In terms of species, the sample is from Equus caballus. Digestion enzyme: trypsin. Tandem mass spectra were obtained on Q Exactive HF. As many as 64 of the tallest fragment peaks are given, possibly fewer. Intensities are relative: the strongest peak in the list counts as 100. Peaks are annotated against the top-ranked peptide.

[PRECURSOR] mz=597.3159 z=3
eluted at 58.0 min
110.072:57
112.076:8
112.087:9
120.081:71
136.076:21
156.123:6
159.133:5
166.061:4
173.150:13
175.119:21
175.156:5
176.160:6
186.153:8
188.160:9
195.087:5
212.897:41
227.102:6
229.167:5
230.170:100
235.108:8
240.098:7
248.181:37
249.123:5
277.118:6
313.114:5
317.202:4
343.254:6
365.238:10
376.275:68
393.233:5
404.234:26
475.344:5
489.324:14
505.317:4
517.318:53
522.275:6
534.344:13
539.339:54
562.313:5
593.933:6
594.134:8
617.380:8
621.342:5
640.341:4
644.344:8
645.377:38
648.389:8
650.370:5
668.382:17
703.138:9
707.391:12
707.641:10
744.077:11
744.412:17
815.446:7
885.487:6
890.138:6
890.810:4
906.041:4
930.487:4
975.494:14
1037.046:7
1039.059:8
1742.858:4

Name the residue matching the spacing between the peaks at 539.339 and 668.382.
Difference 129.043, in line with glutamate (E) (residue mass 129.043).

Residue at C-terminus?
K, that is, lysine.

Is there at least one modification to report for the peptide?
Yes, it is modified: a TMT 6/10/11-plex tag on the N-terminus and a TMT 6/10/11-plex tag on K11.

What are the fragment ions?
376.275	y1
539.339	y2
668.382	y3
815.446	y4
317.202	b1
404.234	b2
517.318	b3
645.377	b4
975.494	b7
650.370	y3-H2O
489.324	a3
617.380	a4
249.123	internal FE-CO
277.118	internal FE
120.081	F immonium
136.076	Y immonium
230.170	intact tag

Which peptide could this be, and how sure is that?
[TMT6plex]-SSLQQSDFEYK[TMT6plex] (high, 99%)

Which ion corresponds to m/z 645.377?
The signal at m/z 645.377 is annotated b4: the first 4 residues (SSLQ), charge 1+.

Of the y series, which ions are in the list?
y1, y2, y3 and y4.

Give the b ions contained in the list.
b1, b2, b3, b4 and b7.

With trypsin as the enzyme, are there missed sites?
The peptide contains none.